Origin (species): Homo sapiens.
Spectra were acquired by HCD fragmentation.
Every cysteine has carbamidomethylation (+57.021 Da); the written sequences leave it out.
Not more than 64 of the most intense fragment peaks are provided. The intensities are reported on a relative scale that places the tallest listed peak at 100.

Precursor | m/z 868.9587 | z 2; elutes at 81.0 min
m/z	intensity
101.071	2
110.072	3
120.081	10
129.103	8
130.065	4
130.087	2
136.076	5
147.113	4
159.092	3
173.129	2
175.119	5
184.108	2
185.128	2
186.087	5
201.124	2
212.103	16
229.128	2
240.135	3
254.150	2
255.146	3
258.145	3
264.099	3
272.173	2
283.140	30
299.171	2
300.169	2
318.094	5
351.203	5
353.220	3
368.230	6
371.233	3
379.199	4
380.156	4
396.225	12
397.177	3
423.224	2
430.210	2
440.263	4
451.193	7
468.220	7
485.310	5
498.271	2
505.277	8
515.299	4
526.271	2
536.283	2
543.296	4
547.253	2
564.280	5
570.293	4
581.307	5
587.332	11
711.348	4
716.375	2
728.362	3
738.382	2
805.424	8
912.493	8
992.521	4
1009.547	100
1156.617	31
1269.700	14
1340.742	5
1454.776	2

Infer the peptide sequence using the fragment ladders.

Converting the precursor at m/z 868.9587 (2+) to neutral mass gives 1735.903 Da.

y ladder from the C-terminus, baseline water + proton = 19.018:
y1 175.119: +156.101 = R
y2 272.173: +97.054 = P
y4 440.263: +168.090 = a gap that could be A + P
y5 587.332: +147.069 = F
y6 716.375: +129.043 = E
y8 912.493: +196.118 = a gap that could be P + V
y9 1009.547: +97.054 = P
y10 1156.617: +147.070 = F
y11 1269.700: +113.083 = L/I
y12 1340.742: +71.042 = A
y13 1454.776: +114.034 = N
What remains between the final y ion and the whole peptide (MH+)? 282.13 = an unread stretch

b series from the N-terminal end, starting value H+ (1.007):
b2 186.087: +185.080 = a gap that could be A + N, or G + Q
b3 283.140: +97.053 = P
b4 397.177: +114.037 = N
b5 468.220: +71.043 = A
b6 581.307: +113.087 = L/I

Result: {185.080}PNALFP{196.118}EF{168.090}PR, incomplete where a mass is shown. L is written for L/I.

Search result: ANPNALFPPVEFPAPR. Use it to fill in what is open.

185.080 = AN (calculated 185.080)
196.118 = PV (calculated 196.121)
168.090 = PA (calculated 168.090)
Calculated mass 1735.905 Da; observed 1735.903 Da.

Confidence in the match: very strong, 99%
Fragment annotation: 120.081 [F immonium]; 175.119 [y1+]; 184.108 [internal NP-CO]; 185.128 [internal AL]; 186.087 [b2+]; 212.103 [internal NP]; 255.146 [a3+]; 272.173 [y2+]; 283.140 [b3+]; 299.171 [internal NAL]; 380.156 [b4-NH3+]; 396.225 [internal PNAL]; 397.177 [b4+]; 423.224 [internal PPVE]; 440.263 [y4+]; 451.193 [b5-NH3+]; 468.220 [b5+]; 505.277 [y9++]; 543.296 [internal PNALF]; 564.280 [b6-NH3+]; 570.293 [internal PPVEF]; 581.307 [b6+]; 587.332 [y5+]; 711.348 [b7-NH3+]; 716.375 [y6+]; 912.493 [y8+]; 992.521 [y9-NH3+]; 1009.547 [y9+]; 1156.617 [y10+]; 1269.700 [y11+]; 1340.742 [y12+]; 1454.776 [y13+]